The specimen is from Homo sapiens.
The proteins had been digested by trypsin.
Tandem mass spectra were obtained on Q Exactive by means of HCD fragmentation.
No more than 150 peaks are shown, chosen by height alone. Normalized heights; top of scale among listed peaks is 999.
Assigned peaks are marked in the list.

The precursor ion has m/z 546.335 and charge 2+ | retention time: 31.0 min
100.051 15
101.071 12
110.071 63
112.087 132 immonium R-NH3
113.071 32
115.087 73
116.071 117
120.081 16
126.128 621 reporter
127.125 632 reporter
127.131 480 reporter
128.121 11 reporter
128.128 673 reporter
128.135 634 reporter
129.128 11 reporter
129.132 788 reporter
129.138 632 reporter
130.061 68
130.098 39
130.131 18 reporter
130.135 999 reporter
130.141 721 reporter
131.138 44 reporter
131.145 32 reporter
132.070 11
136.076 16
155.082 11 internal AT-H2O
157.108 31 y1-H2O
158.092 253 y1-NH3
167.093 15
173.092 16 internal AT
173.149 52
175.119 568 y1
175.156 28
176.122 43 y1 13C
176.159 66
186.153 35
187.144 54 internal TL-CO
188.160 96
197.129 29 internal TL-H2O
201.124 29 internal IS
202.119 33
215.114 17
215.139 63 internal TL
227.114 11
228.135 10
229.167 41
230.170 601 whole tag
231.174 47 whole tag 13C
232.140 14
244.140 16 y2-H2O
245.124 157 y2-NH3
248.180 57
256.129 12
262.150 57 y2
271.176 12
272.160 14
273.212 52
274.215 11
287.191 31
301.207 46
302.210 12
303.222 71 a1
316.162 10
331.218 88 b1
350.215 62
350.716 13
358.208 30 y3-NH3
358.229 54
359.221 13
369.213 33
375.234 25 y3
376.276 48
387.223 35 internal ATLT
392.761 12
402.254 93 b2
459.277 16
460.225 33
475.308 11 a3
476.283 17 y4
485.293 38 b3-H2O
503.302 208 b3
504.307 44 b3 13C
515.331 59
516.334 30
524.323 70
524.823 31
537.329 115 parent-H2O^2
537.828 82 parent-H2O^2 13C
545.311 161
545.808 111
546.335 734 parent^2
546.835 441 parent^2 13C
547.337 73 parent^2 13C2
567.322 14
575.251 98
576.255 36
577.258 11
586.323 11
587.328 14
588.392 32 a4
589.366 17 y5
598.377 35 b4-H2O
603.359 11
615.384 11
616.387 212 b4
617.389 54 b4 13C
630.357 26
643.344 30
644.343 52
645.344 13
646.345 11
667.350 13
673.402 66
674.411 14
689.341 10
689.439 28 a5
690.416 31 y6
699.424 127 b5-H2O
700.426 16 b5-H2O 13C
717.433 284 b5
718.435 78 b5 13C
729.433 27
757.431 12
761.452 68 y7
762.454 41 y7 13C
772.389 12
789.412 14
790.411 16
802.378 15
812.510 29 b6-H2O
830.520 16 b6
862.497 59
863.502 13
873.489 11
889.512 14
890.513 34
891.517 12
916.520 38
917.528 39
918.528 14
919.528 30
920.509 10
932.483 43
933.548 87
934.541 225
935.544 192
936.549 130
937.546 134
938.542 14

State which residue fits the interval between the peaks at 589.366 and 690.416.
Here the gap is 101.050, a match for threonine (T) with its residue mass of 101.048.

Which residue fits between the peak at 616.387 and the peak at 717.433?
A gap of 101.046 fits threonine (T), residue mass 101.048.

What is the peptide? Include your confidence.
(+229.16)-TATLTISR - firm, 99%